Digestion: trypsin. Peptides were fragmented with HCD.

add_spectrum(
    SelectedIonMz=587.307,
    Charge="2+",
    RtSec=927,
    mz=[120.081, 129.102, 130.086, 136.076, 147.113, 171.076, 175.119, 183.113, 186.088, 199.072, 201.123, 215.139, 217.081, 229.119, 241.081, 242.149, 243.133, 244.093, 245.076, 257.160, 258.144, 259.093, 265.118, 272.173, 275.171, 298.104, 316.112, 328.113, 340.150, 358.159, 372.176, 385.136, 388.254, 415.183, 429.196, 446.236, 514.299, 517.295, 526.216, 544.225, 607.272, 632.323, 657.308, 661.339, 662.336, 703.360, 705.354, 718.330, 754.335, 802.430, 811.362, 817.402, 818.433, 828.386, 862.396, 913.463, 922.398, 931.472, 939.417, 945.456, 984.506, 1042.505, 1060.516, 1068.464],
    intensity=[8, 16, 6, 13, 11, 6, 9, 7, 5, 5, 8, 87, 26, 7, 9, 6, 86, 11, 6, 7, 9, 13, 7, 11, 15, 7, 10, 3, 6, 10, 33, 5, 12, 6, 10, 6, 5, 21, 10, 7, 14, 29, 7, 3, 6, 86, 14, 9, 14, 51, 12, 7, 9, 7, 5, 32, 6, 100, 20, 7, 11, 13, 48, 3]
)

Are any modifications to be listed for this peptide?
Yes. To report: deamidation on Q2.

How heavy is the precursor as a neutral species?
Result 1172.599 Da; calc: (m/z − 1.00728) × 2.

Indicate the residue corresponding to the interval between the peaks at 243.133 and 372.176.
Peak-to-peak difference 129.043; matches glutamate (E), residue mass 129.043.

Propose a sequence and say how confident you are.
IQ[Deamidated]EVADELQK, probability 0.99

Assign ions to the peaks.
- y1 +K, 147.113
- y2 +Q, 275.171
- y3 +L, 388.254
- y4 +E, 517.295
- y5 +D, 632.323
- y6 +A, 703.360
- y7 +V, 802.430
- y8 +E, 931.472
- y9 +Q[Deamidated], 1060.516
- b2 +IQ[Deamidated], 243.133
- b3 +E, 372.176
- b6 +VAD, 657.308
- y1-H2O, 129.102
- y1-NH3, 130.086
- y2-H2O, 257.160
- y2-NH3, 258.144
- y8-H2O, 913.463
- y9-H2O, 1042.505
- a2, 215.139
- int(EV-CO), 201.123
- int(DE-CO), 217.081
- int(EV), 229.119
- int(Q[Deamidated]E-H2O), 241.081
- int(LQ), 242.149
- int(DE), 245.076
- int(Q[Deamidated]E), 259.093
- int(ADE-H2O), 298.104
- int(ADE), 316.112
- int(Q[Deamidated]EV-H2O), 340.150
- int(Q[Deamidated]EV), 358.159
- int(EVAD), 415.183
- int(Q[Deamidated]EVA), 429.196

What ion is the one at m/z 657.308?
m/z 657.308 is identified as b6, representing the first 6 residues (IQEVAD), charge 1+.